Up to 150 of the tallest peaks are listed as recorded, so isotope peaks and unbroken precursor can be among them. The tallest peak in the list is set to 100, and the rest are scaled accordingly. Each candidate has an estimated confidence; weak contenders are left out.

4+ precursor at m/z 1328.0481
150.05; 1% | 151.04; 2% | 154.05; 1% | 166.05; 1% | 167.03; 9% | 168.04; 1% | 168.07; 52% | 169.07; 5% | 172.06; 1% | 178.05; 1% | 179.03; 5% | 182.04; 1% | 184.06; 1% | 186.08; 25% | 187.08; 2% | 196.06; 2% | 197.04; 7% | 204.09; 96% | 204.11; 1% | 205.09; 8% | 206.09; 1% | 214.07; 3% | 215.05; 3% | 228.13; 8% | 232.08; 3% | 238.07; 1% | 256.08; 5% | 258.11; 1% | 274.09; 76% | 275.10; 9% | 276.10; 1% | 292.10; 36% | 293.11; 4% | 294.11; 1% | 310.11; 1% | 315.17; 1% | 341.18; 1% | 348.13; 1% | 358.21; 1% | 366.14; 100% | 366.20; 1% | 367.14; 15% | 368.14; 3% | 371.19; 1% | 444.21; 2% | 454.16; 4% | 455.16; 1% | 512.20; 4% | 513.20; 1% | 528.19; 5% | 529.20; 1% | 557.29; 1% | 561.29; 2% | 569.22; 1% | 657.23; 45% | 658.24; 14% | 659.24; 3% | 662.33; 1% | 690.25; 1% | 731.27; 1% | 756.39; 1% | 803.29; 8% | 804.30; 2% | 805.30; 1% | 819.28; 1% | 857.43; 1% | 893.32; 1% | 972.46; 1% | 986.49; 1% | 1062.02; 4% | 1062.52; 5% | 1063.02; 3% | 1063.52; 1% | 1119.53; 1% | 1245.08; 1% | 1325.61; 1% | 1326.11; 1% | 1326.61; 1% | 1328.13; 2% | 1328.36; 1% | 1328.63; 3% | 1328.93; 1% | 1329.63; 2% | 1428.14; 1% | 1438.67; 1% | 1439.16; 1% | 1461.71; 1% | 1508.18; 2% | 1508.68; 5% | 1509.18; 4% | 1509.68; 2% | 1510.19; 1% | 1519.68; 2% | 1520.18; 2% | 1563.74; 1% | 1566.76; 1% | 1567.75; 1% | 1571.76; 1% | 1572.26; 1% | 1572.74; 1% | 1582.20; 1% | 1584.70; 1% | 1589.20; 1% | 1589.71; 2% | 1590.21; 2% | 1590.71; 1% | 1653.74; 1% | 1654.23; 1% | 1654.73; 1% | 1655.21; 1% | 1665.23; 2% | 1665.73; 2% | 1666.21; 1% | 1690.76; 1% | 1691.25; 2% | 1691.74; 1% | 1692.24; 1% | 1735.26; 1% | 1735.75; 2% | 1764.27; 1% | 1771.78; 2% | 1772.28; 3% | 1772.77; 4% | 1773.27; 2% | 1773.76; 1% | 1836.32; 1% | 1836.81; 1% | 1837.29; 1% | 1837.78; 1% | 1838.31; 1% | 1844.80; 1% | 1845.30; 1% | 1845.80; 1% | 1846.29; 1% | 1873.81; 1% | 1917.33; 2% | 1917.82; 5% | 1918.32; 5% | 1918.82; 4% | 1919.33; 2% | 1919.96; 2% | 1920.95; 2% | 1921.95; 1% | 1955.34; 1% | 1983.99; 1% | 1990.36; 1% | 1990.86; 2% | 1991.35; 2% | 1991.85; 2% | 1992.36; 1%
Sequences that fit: {"SVQEIQATFFYFTPNK with an N-glycan of about 3389 Da, composition not settled": "90%"}
Measured neutral mass: 5308.163 Da
Peak annotations: 358.21 y3 | 444.21 b4 | 557.29 b5 | 1461.71 b12 | 986.49 b9-H2O | 168.07 HexNAc-2H2O oxonium | 186.08 HexNAc-H2O oxonium | 204.09 HexNAc oxonium | 274.09 NeuAc-H2O oxonium | 292.10 NeuAc oxonium | 366.14 HexHexNAc oxonium | 512.20 HexHexNAcFuc oxonium | 528.19 Hex2HexNAc oxonium | 657.23 HexHexNAcNeuAc oxonium | 1062.02 Y1 2+ | 1325.61 Y4 2+ | 1919.96 Y0 | 228.13 internal VQ | 258.11 internal QE | 371.19 internal QEI | 169.07 HexNAc-2H2O oxonium isotope | 187.08 HexNAc-H2O oxonium isotope | 205.09 HexNAc oxonium isotope | 206.09 HexNAc oxonium 2nd isotope | 275.10 NeuAc-H2O oxonium isotope | 276.10 NeuAc-H2O oxonium 2nd isotope | 293.11 NeuAc oxonium isotope | 294.11 NeuAc oxonium 2nd isotope | 367.14 HexHexNAc oxonium isotope | 368.14 HexHexNAc oxonium 2nd isotope | 513.20 HexHexNAcFuc oxonium isotope | 529.20 Hex2HexNAc oxonium isotope | 658.24 HexHexNAcNeuAc oxonium isotope | 659.24 HexHexNAcNeuAc oxonium 2nd isotope | 1062.52 Y1 2+ isotope | 1063.02 Y1 2+ 2nd isotope | 1063.52 Y1 2+ 3rd isotope | 1326.11 Y4 2+ isotope | 1326.61 Y4 2+ 2nd isotope | 1920.95 Y0 isotope | 1921.95 Y0 2nd isotope

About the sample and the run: Sample conditions: material: serum. Proteins were subjected to digestion with trypsin. Acquired with HCD fragmentation.